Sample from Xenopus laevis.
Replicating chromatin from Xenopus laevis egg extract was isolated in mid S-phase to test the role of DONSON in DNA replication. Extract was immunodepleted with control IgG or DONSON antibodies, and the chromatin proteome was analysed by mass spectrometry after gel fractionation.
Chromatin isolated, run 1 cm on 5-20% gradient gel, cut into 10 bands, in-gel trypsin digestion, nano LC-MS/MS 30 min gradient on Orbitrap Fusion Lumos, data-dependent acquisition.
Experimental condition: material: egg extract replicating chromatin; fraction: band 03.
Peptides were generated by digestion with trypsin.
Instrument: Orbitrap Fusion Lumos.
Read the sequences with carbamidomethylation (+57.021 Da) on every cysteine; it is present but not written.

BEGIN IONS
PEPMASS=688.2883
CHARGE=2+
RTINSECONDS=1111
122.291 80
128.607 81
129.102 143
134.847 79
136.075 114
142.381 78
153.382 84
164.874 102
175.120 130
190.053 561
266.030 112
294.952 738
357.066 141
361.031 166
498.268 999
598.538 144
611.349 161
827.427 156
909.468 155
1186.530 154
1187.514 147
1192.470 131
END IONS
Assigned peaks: 175.120 y1 | 498.268 y4 | 611.349 y5 | 827.427 y7 | 1186.530 y10 | 190.053 b1
Ranked matches:
#1 (ac)-M(ox)EDDTDLPPER | secure, 99%
Calculated monoisotopic mass: 1374.5609 Da
Error: +0.8 ppm
Share of listed intensity explained: 46%
Bonds covered: 5 of 10
Order not fixed by the main ion series: E2-D4, T5-D6, P8-E10